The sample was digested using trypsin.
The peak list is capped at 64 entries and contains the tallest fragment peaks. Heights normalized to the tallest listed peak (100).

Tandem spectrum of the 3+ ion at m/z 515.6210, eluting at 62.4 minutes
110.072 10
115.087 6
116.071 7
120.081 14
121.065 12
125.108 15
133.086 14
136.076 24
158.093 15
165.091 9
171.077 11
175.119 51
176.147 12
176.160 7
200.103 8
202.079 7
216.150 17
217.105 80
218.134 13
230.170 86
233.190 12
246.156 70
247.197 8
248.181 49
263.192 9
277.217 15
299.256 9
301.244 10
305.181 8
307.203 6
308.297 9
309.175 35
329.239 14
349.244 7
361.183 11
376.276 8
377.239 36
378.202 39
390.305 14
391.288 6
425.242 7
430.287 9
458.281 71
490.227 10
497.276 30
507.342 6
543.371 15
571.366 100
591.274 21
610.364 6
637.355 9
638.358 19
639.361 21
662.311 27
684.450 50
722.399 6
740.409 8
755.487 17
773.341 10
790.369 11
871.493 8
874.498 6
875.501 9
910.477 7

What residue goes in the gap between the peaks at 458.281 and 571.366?
It works out to 113.085, which fits leucine or isoleucine (L/I) (residue mass 113.084).

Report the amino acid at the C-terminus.
Arginine, i.e. R.

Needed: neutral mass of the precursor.
Mass (neutral) 1543.841 Da, computed as (m/z − 1.00728) × 3.

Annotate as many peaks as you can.
y1 +R (175.119) | y2 +A (246.156) | y3 +D (361.183) | y4 +E (490.227) | y5 +T (591.274) | y6 +A (662.311) | y7 +Q (790.369) | b1 +[+229.1629]-V (329.239) | b2 +E (458.281) | b3 +L (571.366) | b4 +L (684.450) | b5 +A (755.487) | y1-17 (158.093) | y7-17 (773.341) | a1 (301.244) | a2 (430.287) | a3 (543.371) | internal AQ (200.103) | intact tag (230.170)

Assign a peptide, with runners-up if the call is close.
1) [+229.1629]-VELLAQATEDAR [firm]

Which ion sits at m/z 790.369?
m/z 790.369 is labelled y7, which refers to the last 7 residues (QATEDAR), charge 1+.

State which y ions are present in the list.
y1, y2, y3, y4, y5, y6 and y7.

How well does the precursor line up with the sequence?
Theory gives m/z 515.6209; the error is then +0.2 ppm.

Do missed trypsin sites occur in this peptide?
Zero missed sites.